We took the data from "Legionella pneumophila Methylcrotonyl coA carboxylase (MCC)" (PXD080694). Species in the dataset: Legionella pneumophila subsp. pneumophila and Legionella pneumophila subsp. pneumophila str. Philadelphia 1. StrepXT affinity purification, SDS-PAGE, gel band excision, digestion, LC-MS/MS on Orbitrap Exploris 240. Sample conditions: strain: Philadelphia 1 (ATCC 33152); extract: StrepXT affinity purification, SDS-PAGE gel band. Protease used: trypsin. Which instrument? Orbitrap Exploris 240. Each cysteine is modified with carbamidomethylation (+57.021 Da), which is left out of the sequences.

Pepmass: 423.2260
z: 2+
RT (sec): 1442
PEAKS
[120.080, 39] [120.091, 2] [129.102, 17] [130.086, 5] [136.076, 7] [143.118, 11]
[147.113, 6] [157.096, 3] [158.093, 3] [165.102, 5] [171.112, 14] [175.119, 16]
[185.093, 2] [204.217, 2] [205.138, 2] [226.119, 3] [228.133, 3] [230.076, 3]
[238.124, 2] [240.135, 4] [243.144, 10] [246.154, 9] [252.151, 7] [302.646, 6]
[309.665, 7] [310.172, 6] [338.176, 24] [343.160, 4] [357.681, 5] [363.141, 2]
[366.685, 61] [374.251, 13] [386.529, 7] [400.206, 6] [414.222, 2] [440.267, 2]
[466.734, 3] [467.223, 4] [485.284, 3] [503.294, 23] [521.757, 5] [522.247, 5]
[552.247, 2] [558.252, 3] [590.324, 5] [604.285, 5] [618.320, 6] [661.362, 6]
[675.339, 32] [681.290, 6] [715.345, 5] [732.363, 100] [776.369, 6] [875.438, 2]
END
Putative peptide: LGGDEKAR
Reliability: very high, 99%
Lower-ranked matches: -
Calculated monoisotopic mass: 844.4403 Da; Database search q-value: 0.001; Protein's organism: Legionella pneumophila; Precursor neutral mass: 844.437 Da; Specificity: one end was not made by the enzyme; Stretches of unproven order: none
Peak assignments: y1 (175.119) | y2 (246.154) | y3 (374.251) | y4 (503.294) | y4(2+) (252.151) | y5 (618.320) | y5(2+) (309.665) | y6 (675.339) | y6(2+) (338.176) | y7 (732.363) | y7(2+) (366.685) | b2 (171.112) | b3 (228.133) | b4 (343.160) | y1-17 (158.093) | y4-18 (485.284) | y4-18(2+) (243.144) | y7-18(2+) (357.681) | a2 (143.118) | p-18(2+) (414.222) | internal-GGD (230.076)